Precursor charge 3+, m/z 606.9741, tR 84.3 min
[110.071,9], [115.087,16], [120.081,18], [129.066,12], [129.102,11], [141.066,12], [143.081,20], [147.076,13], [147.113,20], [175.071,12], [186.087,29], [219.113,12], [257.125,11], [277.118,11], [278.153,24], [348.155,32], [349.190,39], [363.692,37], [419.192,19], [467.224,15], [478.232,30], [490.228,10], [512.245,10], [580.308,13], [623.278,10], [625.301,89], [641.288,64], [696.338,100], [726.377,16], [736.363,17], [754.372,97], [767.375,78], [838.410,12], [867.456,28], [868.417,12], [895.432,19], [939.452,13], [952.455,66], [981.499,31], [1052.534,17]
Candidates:
  SSLSHELIGGAAAFEAMK | firm
Modifications: none | Chemical formula: C79H127N21O26S | Calculated monoisotopic mass: 1817.8982 Da | Matched intensity: 91% | Bond coverage: 14 of 17 | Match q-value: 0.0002 | From protein: Phosphoglycerate mutase family (A0A0F7ST92) | Residues: 24-41 | Species: Phaffia rhodozyma | Neutral mass: 1817.900 Da | Residues the ladder does not order: L3-H5
Peaks accounted for:
[110.071,9] [imm H], [115.087,16] [internal-AA-CO], [120.081,18] [imm F], [129.066,12] [internal-GA], [129.102,11] [y1-H2O], [141.066,12] [?], [143.081,20] [internal-AA], [147.076,13] [a2], [147.113,20] [y1], [175.071,12] [b2], [186.087,29] [internal-GGA], [219.113,12] [internal-AF], [257.125,11] [internal-GGAA], [277.118,11] [internal-FE], [278.153,24] [y2], [348.155,32] [internal-AFE], [349.190,39] [y3], [363.692,37] [?], [419.192,19] [internal-AAFE], [467.224,15] [internal-LSHE], [478.232,30] [y4], [490.228,10] [?], [512.245,10] [b5], [580.308,13] [?], [623.278,10] [b6-H2O], [625.301,89] [y5], [641.288,64] [b6], [696.338,100] [y6], [726.377,16] [a7], [736.363,17] [b7-H2O], [754.372,97] [b7], [767.375,78] [y7], [838.410,12] [y8], [867.456,28] [b8], [868.417,12] [?], [895.432,19] [y9], [939.452,13] [?], [952.455,66] [y10], [981.499,31] [b10], [1052.534,17] [b11]

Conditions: Material from Phaffia rhodozyma was analysed. The study asks how the E3 ubiquitin ligase PTR1 regulates carotenoid, sterol and lipid metabolism in the astaxanthin-producing yeast Xanthophyllomyces dendrorhous. Ubiquitinated peptides from wild-type strain CBS 6938 cells were compared with those from a PTR1-disrupted mutant. Conditions of this sample: strain: CBS 6938; material: cells; time: 12 h culture; extract: K-ε-GG ubiquitin remnant peptide enrichment. The enzyme used for digestion was trypsin. Which instrument and fragmentation? Q Exactive HF-X and HCD.